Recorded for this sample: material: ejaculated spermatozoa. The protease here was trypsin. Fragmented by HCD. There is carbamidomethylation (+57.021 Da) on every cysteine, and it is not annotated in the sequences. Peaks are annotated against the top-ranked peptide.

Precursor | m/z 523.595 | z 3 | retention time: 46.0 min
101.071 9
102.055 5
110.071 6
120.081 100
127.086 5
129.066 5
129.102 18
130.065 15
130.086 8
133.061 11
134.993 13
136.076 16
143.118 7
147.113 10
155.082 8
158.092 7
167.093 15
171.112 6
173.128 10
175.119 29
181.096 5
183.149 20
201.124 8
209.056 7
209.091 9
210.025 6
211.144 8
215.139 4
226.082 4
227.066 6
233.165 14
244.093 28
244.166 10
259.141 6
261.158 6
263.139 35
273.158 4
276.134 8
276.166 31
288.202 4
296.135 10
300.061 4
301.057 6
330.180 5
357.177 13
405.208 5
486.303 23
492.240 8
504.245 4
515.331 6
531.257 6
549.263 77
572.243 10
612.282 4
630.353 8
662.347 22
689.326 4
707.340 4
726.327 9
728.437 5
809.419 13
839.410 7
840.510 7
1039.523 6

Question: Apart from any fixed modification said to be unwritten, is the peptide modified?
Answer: Modifications to report: none.

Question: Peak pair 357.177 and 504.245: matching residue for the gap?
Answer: The interval measures 147.068 and matches phenylalanine (F), residue mass 147.068.

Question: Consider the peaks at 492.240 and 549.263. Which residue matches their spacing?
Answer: A residue mass of 57.021, that of glycine (G), matches the observed gap of 57.023.

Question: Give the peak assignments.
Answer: {"Q immonium": 101.071, "E immonium": 102.055, "F immonium": 120.081, "GA internal": 129.066, "LG-CO internal": 143.118, "y(1)-NH3": 158.092, "LG internal": 171.112, "y(1)": 175.119, "b(2)-H2O": 226.082, "b(2)-NH3": 227.066, "LF-CO internal": 233.165, "b(2)": 244.093, "y(2)-NH3": 259.141, "LF internal": 261.158, "FQ internal": 276.134, "y(2)": 276.166, "b(3)": 357.177, "y(3)": 405.208, "y(4)": 492.240, "b(4)": 504.245, "y(5)-H2O": 531.257, "y(5)": 549.263, "y(6)": 662.347, "b(6)": 689.326, "y(7)": 809.419}

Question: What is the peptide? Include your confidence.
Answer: DQLFQGAFLGSETR
Certainty: firm
Close rivals: none close

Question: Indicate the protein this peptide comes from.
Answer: Schlafen-like protein 1 (SLFNL1, Q499Z3), residues 210 to 223.

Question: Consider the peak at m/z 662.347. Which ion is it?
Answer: The identity of the m/z 662.347 peak is y(6): the last 6 residues (LGSETR), charge 1+.

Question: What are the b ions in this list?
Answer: b2, b3, b4 and b6.

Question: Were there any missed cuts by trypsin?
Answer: No, none.